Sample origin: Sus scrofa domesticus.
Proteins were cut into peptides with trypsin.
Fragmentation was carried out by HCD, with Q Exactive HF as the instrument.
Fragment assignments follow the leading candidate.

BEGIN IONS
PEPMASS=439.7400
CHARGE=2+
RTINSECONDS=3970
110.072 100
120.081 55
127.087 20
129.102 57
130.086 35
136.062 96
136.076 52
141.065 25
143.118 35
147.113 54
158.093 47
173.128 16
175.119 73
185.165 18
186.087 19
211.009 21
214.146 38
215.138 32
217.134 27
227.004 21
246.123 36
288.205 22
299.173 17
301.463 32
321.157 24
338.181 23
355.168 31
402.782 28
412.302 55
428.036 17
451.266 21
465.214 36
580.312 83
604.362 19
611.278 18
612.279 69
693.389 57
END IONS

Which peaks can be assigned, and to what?
175.119 -> y1, 338.181 -> y2, 451.266 -> y3, 580.312 -> y4, 693.389 -> y5, 186.087 -> b2, 299.173 -> b3, 321.157 -> y2-NH3, 158.093 -> a2, 136.076 -> imm(Y)

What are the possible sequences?
NALEIYR
Estimated probability: 99%

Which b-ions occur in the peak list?
b2 and b3.

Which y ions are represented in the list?
y1, y2, y3, y4 and y5.

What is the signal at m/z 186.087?
That peak, m/z 186.087, is b2: the first 2 residues (NA), charge 1+.

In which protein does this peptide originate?
Phosphopantothenate--cysteine ligase (PPCS, A0A4X1W858), residues 245 to 251 (not unique: other genes encoding it, 3).